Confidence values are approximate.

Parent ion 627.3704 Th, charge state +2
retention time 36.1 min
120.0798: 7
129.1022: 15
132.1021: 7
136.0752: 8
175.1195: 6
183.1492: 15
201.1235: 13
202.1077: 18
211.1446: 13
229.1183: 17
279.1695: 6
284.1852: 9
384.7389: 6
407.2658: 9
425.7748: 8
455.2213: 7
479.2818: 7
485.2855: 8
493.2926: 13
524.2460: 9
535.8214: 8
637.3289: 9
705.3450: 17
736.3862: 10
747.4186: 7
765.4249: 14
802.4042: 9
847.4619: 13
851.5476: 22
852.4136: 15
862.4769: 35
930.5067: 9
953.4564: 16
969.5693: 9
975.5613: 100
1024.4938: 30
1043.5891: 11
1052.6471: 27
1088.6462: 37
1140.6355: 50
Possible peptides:
  LPLKEEHKIF (prob. 99%)
Modifications: none | Molecular formula: C60H96N14O15 | Matched intensity: 47% | Backbone bonds with an ion: 7 of 9 | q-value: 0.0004 | Protein: Serine/threonine-protein phosphatase 2A 56 kDa regulatory subunit gamma isoform (PPP2R5C, Q13362) | Protein positions: 237-246 | Neutral mass: 1252.726 Da | Stretches of unproven order: E5-H7
Interpreted peaks: 120.0798 -> F immonium, 183.1492 -> a2+, 211.1446 -> b2+, 279.1695 -> y2+, 407.2658 -> y3+, 479.2818 -> b8-H2O++, 524.2460 -> int KEEH, 535.8214 -> b9-H2O++, 802.4042 -> y6+, 847.4619 -> b7+, 930.5067 -> y7+, 975.5613 -> b8+, 1043.5891 -> y8+, 1088.6462 -> b9+, 1140.6355 -> y9+

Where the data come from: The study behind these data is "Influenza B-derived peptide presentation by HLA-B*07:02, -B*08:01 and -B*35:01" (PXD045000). The sample under study is from Homo sapiens. Conditions of this sample: strain: C1R.B*35:01; material: B-lymphoblastoid cells; genotype: transfected with HLA-B*35:01; treatment: uninfected; extract: HLA class I peptides immunopurified with W6/32 antibody; fraction: pool 9. Take into account that no protease digestion was applied to these peptides. Acquisition instrument: Q Exactive.